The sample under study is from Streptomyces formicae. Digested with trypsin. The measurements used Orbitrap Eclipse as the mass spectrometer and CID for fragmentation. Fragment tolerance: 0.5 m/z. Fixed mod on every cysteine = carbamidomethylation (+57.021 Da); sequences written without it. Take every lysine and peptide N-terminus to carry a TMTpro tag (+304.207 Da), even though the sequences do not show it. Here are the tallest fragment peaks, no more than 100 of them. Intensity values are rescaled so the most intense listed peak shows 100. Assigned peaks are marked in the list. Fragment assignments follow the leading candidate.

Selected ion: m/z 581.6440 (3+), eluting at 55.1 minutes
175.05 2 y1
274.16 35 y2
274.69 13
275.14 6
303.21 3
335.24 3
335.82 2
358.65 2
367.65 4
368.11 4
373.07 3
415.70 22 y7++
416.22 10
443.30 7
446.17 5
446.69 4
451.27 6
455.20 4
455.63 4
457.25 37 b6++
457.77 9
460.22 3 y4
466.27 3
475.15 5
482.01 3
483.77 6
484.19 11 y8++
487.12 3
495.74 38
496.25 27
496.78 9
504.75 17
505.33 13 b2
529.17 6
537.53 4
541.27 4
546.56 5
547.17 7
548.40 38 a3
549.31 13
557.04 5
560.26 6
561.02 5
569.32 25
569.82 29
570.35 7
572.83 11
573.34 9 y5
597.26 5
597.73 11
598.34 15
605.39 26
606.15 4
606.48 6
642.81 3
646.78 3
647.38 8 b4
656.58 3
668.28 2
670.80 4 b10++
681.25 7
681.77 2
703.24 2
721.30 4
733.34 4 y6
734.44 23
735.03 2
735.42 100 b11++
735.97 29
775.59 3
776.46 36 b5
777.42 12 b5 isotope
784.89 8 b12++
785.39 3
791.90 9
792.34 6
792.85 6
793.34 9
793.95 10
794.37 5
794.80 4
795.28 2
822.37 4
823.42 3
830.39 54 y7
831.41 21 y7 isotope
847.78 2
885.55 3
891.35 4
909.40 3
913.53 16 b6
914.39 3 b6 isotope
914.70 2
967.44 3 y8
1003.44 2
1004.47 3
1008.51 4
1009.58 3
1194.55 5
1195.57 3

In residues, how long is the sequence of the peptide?
Its length is 13 residues.

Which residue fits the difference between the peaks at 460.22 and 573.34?
The separation is 113.12, consistent with leucine or isoleucine (L/I) at residue mass 113.08.

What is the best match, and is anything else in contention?
SLAAEHPCIGEVR
ID confidence: 99%

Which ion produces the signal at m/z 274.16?
It is y2 at m/z 274.16: the last 2 residues (VR), charge 1+.

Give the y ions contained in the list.
y1, y2, y4, y5, y6, y7 and y8.

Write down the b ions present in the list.
b2, b4, b5, b6, b10, b11 and b12.